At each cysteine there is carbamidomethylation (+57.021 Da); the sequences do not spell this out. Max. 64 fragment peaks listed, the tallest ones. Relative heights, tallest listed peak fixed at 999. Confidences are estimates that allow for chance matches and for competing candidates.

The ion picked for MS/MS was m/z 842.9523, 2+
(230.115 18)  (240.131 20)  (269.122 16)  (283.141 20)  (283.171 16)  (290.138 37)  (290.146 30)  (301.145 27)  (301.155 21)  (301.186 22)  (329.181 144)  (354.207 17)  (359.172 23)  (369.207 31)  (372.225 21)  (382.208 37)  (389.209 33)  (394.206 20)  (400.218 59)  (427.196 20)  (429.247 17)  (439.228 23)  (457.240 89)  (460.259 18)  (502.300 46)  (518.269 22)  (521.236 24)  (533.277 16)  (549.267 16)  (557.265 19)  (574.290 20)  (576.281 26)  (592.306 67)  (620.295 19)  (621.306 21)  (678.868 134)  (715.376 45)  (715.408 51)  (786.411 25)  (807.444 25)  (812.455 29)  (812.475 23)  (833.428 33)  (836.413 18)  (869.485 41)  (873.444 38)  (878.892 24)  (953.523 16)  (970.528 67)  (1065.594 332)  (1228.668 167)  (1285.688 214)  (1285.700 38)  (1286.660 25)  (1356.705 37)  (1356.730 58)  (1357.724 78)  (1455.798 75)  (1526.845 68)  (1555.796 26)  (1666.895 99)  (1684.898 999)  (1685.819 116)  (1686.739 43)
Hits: none found

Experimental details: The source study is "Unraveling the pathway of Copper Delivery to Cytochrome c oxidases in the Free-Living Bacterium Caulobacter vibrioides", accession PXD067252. The sample was obtained from Caulobacter vibrioides NA1000. Recorded for this sample: strain: NA1000; material: whole cells. Peptides were generated by digestion with trypsin. Acquisition was done on timsTOF Pro.